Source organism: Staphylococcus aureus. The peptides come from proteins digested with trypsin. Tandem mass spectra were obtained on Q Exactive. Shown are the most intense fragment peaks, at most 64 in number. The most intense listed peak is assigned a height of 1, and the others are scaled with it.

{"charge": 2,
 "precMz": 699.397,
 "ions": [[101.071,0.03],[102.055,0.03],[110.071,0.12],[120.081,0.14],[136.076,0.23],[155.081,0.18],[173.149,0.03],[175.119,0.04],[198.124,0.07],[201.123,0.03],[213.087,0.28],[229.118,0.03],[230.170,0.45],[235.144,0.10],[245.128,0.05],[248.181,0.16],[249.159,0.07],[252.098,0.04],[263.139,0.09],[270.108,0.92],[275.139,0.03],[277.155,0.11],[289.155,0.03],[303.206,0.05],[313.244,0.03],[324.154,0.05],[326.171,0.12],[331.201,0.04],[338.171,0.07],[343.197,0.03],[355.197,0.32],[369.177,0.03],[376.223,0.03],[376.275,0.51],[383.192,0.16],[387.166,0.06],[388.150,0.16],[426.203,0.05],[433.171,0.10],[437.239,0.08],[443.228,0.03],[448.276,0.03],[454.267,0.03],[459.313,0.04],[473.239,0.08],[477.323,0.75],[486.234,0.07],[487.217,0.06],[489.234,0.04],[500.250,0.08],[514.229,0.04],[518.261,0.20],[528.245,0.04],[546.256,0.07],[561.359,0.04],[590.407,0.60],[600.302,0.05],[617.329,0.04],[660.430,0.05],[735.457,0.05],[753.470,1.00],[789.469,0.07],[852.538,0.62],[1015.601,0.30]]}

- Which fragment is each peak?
  y1 +K[TMT6plex] (376.275), y2 +T (477.323), y3 +L (590.407), y4 +Y (753.470), y5 +V (852.538), y6 +Y (1015.601), b2 +GP (155.081), b3 +D (270.108), b4 +L (383.192), b5 +Y (546.256), y2-H2O (459.313), y4-H2O (735.457), b3-H2O (252.098), b5-H2O (528.245), a4 (355.197), a5 (518.261), int. DL-CO (201.123), int. PD (213.087), int. DL (229.118), int. YV-CO (235.144), int. LY-CO (249.159), int. YV (263.139), int. LY (277.155), int. PDL (326.171), int. LYV (376.223), int. YVY (426.203), int. PDLY (489.234), Imm-Y (136.076), whole tag (230.170)

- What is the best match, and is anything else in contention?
  GPDLYVYLTK[TMT6plex]
Conf.: almost certain